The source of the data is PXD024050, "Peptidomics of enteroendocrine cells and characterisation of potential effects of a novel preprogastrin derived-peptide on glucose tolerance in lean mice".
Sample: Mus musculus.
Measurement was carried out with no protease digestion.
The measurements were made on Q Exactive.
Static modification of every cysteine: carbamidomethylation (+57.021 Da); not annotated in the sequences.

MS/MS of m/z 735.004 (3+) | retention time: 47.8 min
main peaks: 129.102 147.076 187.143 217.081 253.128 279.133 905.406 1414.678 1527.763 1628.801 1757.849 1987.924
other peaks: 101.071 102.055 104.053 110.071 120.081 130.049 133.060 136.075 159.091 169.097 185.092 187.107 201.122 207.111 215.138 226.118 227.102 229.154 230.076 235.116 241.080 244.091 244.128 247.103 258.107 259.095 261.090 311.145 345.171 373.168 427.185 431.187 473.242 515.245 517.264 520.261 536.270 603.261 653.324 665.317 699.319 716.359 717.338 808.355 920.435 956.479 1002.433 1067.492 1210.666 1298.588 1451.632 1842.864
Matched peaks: y(2) at 253.128, y(8) at 808.355, y(9) at 905.406, y(14) at 1414.678, y(15) at 1527.763, y(16) at 1628.801, y(17) at 1757.849, b(12) at 1298.588, y(2)-18 at 235.116, int(AGE) at 258.107, Q immonium at 101.071, E immonium at 102.055, H immonium at 110.071
Top hit: SDNEETLGRPAQPPNAGESPH (confidence 90%)
PTMs: none
Molecular formula: C90H139N29O36
Explained intensity: 31%
Bonds covered: 7 of 20
Protein match: LIM domain and actin-binding protein 1 (Lima1, Q9ERG0)
Protein's organism: Mus musculus
Observed mass: 2201.990 Da
Residues the ladder does not order: S1-E4, G8-Q12, P14-S19, P20-H21